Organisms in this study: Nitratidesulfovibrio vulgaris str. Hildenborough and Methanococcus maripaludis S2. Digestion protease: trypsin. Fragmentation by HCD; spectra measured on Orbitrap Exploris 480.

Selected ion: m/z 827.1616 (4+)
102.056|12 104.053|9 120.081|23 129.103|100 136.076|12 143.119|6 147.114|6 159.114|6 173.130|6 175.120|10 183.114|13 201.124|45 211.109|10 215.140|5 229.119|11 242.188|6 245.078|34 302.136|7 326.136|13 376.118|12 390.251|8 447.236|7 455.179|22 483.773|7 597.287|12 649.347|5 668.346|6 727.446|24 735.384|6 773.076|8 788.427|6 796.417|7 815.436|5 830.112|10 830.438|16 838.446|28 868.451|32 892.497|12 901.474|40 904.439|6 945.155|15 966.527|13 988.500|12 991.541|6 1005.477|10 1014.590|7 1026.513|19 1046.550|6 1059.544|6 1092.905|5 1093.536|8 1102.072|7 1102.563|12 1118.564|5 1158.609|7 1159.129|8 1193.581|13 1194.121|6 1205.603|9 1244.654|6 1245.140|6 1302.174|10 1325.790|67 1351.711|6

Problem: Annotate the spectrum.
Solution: y1 = 175.120; y3 = 390.251; y5 = 668.346; y7 = 838.446; y8 = 966.527; y8^2 = 483.773; y18^2 = 1102.072; y19^2 = 1158.609; y20^2 = 1194.121; y20^3 = 796.417; y21^2 = 1244.654; y21^3 = 830.112; y22^2 = 1302.174; y22^3 = 868.451; y23^2 = 1351.711; y23^3 = 901.474; y24^3 = 945.155; y26^3 = 1026.513; y27^3 = 1059.544; b2 = 229.119; y18-NH3^2 = 1093.536; b2-H2O = 211.109; b3-H2O = 326.136; b4-H2O = 455.179; a1 = 102.056; a2 = 201.124; int LK = 242.188; int DE = 245.078; int DEM = 376.118; immonium M = 104.053; immonium F = 120.081; immonium Y = 136.076

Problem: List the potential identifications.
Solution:
  EVDEMVDTALEDYDRQVAFLKGIYDSKR (0.99)